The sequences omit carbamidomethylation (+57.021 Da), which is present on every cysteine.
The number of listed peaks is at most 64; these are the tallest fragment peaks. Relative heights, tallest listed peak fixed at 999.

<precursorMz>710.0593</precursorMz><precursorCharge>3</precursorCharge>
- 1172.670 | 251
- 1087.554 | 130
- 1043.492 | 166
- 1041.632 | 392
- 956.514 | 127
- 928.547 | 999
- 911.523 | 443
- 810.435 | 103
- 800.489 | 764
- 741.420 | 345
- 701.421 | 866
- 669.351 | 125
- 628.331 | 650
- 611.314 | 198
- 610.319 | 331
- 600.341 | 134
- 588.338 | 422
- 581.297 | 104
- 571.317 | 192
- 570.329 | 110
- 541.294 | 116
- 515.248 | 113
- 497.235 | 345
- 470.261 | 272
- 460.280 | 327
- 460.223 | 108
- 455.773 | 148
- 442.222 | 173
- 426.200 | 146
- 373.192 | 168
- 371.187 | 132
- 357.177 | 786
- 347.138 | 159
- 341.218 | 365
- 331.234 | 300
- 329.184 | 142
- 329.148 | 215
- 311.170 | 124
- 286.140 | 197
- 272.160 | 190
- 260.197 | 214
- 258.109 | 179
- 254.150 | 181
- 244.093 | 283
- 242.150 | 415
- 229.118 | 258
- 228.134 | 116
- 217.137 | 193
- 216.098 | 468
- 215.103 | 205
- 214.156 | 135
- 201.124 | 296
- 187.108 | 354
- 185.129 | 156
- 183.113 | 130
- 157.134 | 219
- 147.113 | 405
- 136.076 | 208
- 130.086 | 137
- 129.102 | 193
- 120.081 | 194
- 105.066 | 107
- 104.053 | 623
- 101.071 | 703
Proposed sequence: IDQLSALSQMIQVIQEALK
Match confidence: 50%
Alternative assignments: IDQLSAISQMIQVIQEAIK (50%)
I/L variants: identical fragment masses.
Peak identities (top candidate):
147.113 → y1
260.197 → y2
331.234 → y3
460.280 → y4
588.338 → y5
701.421 → y6
800.489 → y7
928.547 → y8
1041.632 → y9
1172.670 → y10
229.118 → b2
357.177 → b3
470.261 → b4
628.331 → b6
741.420 → b7
956.514 → b9
1087.554 → b10
129.102 → y1-H2O
130.086 → y1-NH3
570.329 → y5-H2O
911.523 → y8-NH3
455.773 → y8-H2O++
610.319 → b6-H2O
810.435 → b8-H2O
201.124 → a2
329.184 → a3
600.341 → a6
157.134 → internal AL-CO
185.129 → internal AL
214.156 → internal QL-CO
216.098 → internal SQ
228.134 → internal QV
242.150 → internal QL
244.093 → internal DQ
254.150 → internal LSA-H2O
258.109 → internal QE
272.160 → internal LSA
329.148 → internal QEA
341.218 → internal IQV
347.138 → internal SQM
373.192 → internal QMI
460.223 → internal LSQM
101.071 → imm Q
104.053 → imm M

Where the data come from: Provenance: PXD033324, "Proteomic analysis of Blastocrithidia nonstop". Cell pellets lysed in SDT buffer, FASP digestion with trypsin; nanoLC on C18 (100 min gradient) coupled to an Orbitrap Elite, data-dependent top 10 HCD MS/MS. Proteins were proteolysed with trypsin. Instrument = LTQ Orbitrap Elite; fragmentation = HCD.